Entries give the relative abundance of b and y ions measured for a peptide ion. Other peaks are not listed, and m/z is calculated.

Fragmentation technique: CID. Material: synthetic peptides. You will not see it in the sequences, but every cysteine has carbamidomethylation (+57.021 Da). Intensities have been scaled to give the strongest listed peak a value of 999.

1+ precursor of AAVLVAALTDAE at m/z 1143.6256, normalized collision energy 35
355.234 20 b(4)
454.302 30 b(5)
525.340 80 b(6)
596.377 190 b(7)
619.293 20 y(6)
690.330 30 y(7)
709.461 470 b(8)
789.399 10 y(8)
810.508 270 b(9)
902.483 20 y(9)
925.535 430 b(10)
996.572 999 b(11)

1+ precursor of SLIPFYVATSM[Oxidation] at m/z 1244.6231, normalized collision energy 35
425.170 40 y(4)
524.238 60 y(5)
687.302 80 y(6)
721.392 60 b(6)
820.460 360 b(7)
891.497 210 b(8)
931.423 999 y(8)
992.545 220 b(9)
1044.507 150 y(9)
1079.577 190 b(10)

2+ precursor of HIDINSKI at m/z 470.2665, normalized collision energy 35
251.150 661 b(2)
260.197 123 y(2)
340.672 15 b(6)^2
347.229 92 y(3)
366.177 230 b(3)
404.719 215 b(7)^2
461.272 815 y(4)
479.261 154 b(4)
574.356 215 y(5)
593.304 492 b(5)
680.336 845 b(6)
689.383 999 y(6)
802.467 292 y(7)
808.431 292 b(7)

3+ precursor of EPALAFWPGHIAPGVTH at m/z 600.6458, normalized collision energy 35
255.637 20 y(5)^2
416.227 20 y(8)^2
444.738 10 y(9)^2
493.264 370 y(10)^2
510.267 140 y(5)
581.304 30 y(6)
586.304 330 y(11)^2
659.838 719 y(12)^2
694.388 10 y(7)
695.357 999 y(13)^2
751.899 30 y(14)^2
787.417 80 y(15)^2
985.521 30 y(10)

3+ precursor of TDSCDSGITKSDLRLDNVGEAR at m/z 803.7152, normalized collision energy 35
246.156 77 y(2)
304.114 11 b(3)
432.220 22 y(4)
515.275 22 y(9)^2
531.289 22 y(5)
533.229 11 b(10)^2
571.817 999 y(10)^2
576.745 11 b(11)^2
579.172 55 b(5)
629.331 44 y(11)^2
634.259 22 b(12)^2
645.331 143 y(6)
666.204 33 b(6)
672.847 88 y(12)^2
690.801 33 b(13)^2
723.225 33 b(7)
736.894 110 y(13)^2
760.358 99 y(7)
768.852 33 b(14)^2
787.418 384 y(14)^2
836.309 33 b(8)
843.960 33 y(15)^2
872.471 230 y(16)^2
873.442 99 y(8)
882.907 132 b(16)^2
915.987 505 y(17)^2
939.929 66 b(17)^2
973.500 274 y(18)^2
989.463 22 b(18)^2
1029.544 11 y(9)
1053.516 143 y(19)^2
1065.452 33 b(10)
1082.495 351 b(20)^2
1097.032 219 y(20)^2
1118.013 22 b(21)^2
1142.628 33 y(10)
1154.545 11 y(21)^2
1267.511 395 b(12)

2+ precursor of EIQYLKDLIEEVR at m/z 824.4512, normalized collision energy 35
243.134 30 b(2)
274.187 60 y(2)
371.193 160 b(3)
388.221 50 b(6)^2
403.230 80 y(3)
437.237 10 y(7)^2
445.735 20 b(7)^2
501.285 40 y(8)^2
502.277 80 b(8)^2
532.273 120 y(4)
534.256 140 b(4)
557.827 60 y(9)^2
558.819 10 b(9)^2
623.340 10 b(10)^2
639.359 180 y(10)^2
645.357 240 y(5)
647.340 110 b(5)
687.861 60 b(11)^2
703.388 500 y(11)^2
737.395 30 b(12)^2
758.441 180 y(6)
759.930 280 y(12)^2
775.435 40 b(6)
873.468 70 y(7)
890.462 10 b(7)
1001.563 999 y(8)
1003.546 420 b(8)
1114.647 500 y(9)
1116.630 30 b(9)
1245.672 30 b(10)
1277.710 460 y(10)
1405.769 140 y(11)
1518.853 20 y(12)

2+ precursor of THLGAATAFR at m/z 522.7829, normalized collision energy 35
239.114 490 b(2)
322.187 20 y(2)
352.198 430 b(3)
362.193 10 b(8)^2
393.224 40 y(3)
403.730 20 y(8)^2
409.219 50 b(4)
435.727 20 b(9)^2
472.259 210 y(9)^2
480.257 100 b(5)
494.272 90 y(4)
551.294 40 b(6)
565.309 130 y(5)
636.346 70 y(6)
652.341 30 b(7)
693.368 839 y(7)
723.378 50 b(8)
806.452 999 y(8)
870.447 20 b(9)

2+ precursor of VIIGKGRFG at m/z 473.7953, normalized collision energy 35
213.160 200 b(2)
282.666 30 y(5)^2
311.177 50 y(6)^2
326.244 30 b(3)
362.745 40 b(7)^2
367.719 999 y(7)^2
383.265 20 b(4)
424.261 180 y(8)^2
436.230 290 y(4)
511.360 10 b(5)
564.325 70 y(5)
621.347 430 y(6)
734.431 410 y(7)

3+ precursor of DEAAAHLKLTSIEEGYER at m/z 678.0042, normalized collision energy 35
245.077 230 b(2)
298.127 30 b(6)^2
304.162 50 y(2)
316.114 240 b(3)
387.151 100 b(4)
418.717 20 b(8)^2
448.211 40 y(7)^2
458.188 50 b(5)
467.225 100 y(3)
475.259 120 b(9)^2
491.727 20 y(8)^2
524.246 549 y(4)
525.783 270 b(10)^2
542.251 50 y(9)^2
569.299 150 b(11)^2
595.247 150 b(6)
598.793 50 y(10)^2
625.841 170 b(12)^2
653.289 689 y(5)
662.841 170 y(11)^2
690.362 60 b(13)^2
708.331 170 b(7)
719.383 200 y(12)^2
754.883 290 b(14)^2
782.332 999 y(6)
783.394 430 b(15)^2
787.912 500 y(13)^2
823.431 529 y(14)^2
836.426 120 b(8)
858.949 390 y(15)^2
864.926 70 b(16)^2
894.468 769 y(16)^2
895.416 579 y(7)
929.447 110 b(17)^2
949.510 90 b(9)
958.989 20 y(17)^2
982.448 370 y(8)
1050.558 70 b(10)
1083.495 140 y(9)
1137.590 40 b(11)
1196.579 60 y(10)
1250.674 30 b(12)
1324.674 20 y(11)